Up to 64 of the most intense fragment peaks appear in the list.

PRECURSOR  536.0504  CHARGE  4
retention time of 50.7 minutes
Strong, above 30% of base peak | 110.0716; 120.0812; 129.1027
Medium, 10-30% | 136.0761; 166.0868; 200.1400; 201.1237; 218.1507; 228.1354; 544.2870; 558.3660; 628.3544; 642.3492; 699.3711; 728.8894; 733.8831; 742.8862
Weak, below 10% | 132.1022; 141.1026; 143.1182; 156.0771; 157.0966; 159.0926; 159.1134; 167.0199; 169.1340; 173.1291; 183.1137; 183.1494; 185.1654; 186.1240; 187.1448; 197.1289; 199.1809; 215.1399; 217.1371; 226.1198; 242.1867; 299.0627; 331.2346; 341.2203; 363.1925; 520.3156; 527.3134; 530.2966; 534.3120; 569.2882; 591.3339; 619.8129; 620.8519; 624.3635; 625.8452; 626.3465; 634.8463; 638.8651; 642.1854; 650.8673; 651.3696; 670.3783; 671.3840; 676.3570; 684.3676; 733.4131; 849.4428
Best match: TDIRGQPRYPVNSVNILKA, 90%
Mods: none | Error: -1.3 ppm | Matched intensity: 31% | Backbone bonds with an ion: 8 of 18 | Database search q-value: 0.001 | Taxon: Homo sapiens | Neutral mass: 2140.172 Da | Order taken from the database: T1-Y9, P10-V11, K18-A19
Peak labels: 136.08 [Imm-Y], 200.14 [y2-H2O], 201.12 [y2-NH3], 218.15 [y2], 331.23 [y3], 341.22 [internal NIL], 363.19 [b9³⁺], 544.29 [b9²⁺], 558.37 [y5], 642.35 [b11²⁺], 699.37 [b12²⁺], 733.88 [b13-H2O²⁺], 742.89 [b13²⁺], 849.44 [b15²⁺]

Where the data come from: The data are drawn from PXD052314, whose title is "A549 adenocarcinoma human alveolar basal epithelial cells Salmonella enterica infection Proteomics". The study's record names Escherichia coli and Homo sapiens. Sample details: strain: A549; material: cells. The experiment did not involve protease digestion of the sample. Fragment spectra were generated by HCD and measured on Orbitrap Exploris 480.